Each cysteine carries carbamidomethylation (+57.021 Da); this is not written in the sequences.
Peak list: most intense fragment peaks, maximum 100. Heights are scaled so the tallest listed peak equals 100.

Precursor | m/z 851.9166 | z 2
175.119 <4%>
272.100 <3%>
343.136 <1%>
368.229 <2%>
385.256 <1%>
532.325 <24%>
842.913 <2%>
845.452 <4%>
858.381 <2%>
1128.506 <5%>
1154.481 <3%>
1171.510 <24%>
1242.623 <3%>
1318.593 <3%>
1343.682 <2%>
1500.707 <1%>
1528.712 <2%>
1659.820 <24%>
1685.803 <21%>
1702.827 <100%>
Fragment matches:
1702.827 → parent+
1171.510 → b14+
532.325 → y4+
845.452 → y7+
175.119 → y1+
1242.623 → y12-NH3+
1154.481 → b14-NH3+
272.100 → b4+
1528.712 → b17+
842.913 → parent-H2O++
858.381 → b11+
368.229 → y3-NH3+
1343.682 → y13-NH3+
385.256 → y3+
343.136 → b5+
Call: [+43.0058]-GGGGATGGGSRPTDFPLR, probability 35%
Precursor neutral mass: 1701.819 Da

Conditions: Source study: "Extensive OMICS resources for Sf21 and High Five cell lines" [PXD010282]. Organisms in this study: Spodoptera frugiperda and Trichoplusia ni. Sample conditions: strain: High Five; material: cells; extract: tryptic peptides, high pH reversed-phase prefractionated; method: MaxQuant Andromeda peak list, HCD FTMS. Digest: trypsin. The peak lists were processed by MaxQuant, which moves fragments of known charge to their 1+ m/z.